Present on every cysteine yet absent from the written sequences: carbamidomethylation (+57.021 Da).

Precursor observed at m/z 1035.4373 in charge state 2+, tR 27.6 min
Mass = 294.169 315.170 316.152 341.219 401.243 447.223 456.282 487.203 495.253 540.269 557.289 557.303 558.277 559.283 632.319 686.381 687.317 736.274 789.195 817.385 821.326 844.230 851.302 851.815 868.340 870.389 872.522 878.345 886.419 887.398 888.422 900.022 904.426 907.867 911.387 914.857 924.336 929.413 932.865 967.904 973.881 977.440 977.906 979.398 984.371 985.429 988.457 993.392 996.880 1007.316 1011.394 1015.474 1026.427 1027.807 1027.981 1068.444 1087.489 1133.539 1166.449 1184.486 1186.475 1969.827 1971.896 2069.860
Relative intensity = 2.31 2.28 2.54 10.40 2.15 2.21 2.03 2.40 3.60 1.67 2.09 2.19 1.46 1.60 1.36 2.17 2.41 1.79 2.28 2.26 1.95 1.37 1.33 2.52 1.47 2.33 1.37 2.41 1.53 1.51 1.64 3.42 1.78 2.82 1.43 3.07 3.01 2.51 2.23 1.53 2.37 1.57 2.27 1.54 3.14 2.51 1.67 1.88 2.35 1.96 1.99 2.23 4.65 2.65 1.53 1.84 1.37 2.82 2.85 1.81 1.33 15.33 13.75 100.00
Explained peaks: y3+ (341.219), y5+ (557.289), y7+ (817.385), y8+ (984.371), y14++ (821.326), b5+ (558.277), b6+ (687.317), b8+ (886.419), b9+ (1015.474), b17++ (977.906), y10-H2O+ (1166.449), b5-H2O+ (540.269), p-H2O++ (1026.427), p+ (2069.860)
Putative peptide: LSEVEEAQEAS(+79.97)METDPKP
Certainty: 90%
Elemental formula: C82H133N20O38PS
Monoisotopic mass: 2068.8548 Da
Mass error: +2.5 ppm
Intensity explained: 52%
Bonds covered: 10 of 17
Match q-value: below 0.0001
From protein: THO complex subunit 7 (THOC7, Q6I9Y2)
Position in protein: 187-204
Residues the ladder does not order: L1-V4, A7-Q8, M12-E13, T14-D15, P16-K17

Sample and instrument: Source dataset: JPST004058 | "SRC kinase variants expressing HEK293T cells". The sample derives from Homo sapiens. Recorded for this sample: strain: HEK293T; material: cell lysate; extract: TiO2 phosphopeptide enrichment. The proteins were cleaved with trypsin.